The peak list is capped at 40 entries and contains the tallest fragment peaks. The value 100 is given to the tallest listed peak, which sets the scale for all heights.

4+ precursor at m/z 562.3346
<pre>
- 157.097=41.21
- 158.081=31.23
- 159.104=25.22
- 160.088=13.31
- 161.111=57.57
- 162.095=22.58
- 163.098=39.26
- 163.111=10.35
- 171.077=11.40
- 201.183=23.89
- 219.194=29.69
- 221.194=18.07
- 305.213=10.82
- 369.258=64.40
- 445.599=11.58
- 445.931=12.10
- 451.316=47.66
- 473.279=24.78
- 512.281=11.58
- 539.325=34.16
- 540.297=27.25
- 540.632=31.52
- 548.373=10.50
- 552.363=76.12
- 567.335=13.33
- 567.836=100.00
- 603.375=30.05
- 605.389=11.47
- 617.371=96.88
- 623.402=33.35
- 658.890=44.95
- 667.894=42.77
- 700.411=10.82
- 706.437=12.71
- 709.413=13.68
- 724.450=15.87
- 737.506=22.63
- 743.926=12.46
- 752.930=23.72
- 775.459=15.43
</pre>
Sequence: (+304.21)-K(+304.21)PAGDGVTTSTATK(+304.21)
ID confidence: confident, 99%
Modifications: an iTRAQ 8-plex tag on the N-terminus, an iTRAQ 8-plex tag on K1 and an iTRAQ 8-plex tag on K14
Error: +2.1 ppm
Intensity explained: 58%
Order not fixed by the main ion series: P2-D5, T9-S10
Ion assignments:
<pre>
- 157.097=41.21 = internal-GV
- 158.081=31.23 = unassigned
- 159.104=25.22 = unassigned
- 160.088=13.31 = unassigned
- 161.111=57.57 = unassigned
- 162.095=22.58 = unassigned
- 163.098=39.26 = unassigned
- 163.111=10.35 = unassigned
- 171.077=11.40 = unassigned
- 201.183=23.89 = unassigned
- 219.194=29.69 = unassigned
- 221.194=18.07 = unassigned
- 305.213=10.82 = intact tag
- 369.258=64.40 = b1++
- 445.599=11.58 = unassigned
- 445.931=12.10 = unassigned
- 451.316=47.66 = y1+
- 473.279=24.78 = unassigned
- 512.281=11.58 = unassigned
- 539.325=34.16 = b5++
- 540.297=27.25 = unassigned
- 540.632=31.52 = unassigned
- 548.373=10.50 = unassigned
- 552.363=76.12 = y2+
- 567.335=13.33 = unassigned
- 567.836=100.00 = b6++
- 603.375=30.05 = unassigned
- 605.389=11.47 = y3-H2O+
- 617.371=96.88 = b7++
- 623.402=33.35 = y3+
- 658.890=44.95 = b8-H2O++
- 667.894=42.77 = b8++
- 700.411=10.82 = unassigned
- 706.437=12.71 = y4-H2O+
- 709.413=13.68 = b9-H2O++
- 724.450=15.87 = y4+
- 737.506=22.63 = b1+
- 743.926=12.46 = unassigned
- 752.930=23.72 = b10-H2O++
- 775.459=15.43 = unassigned
</pre>

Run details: Species of origin: Phaeodactylum tricornutum. Note that the instrument was LTQ Orbitrap Velos.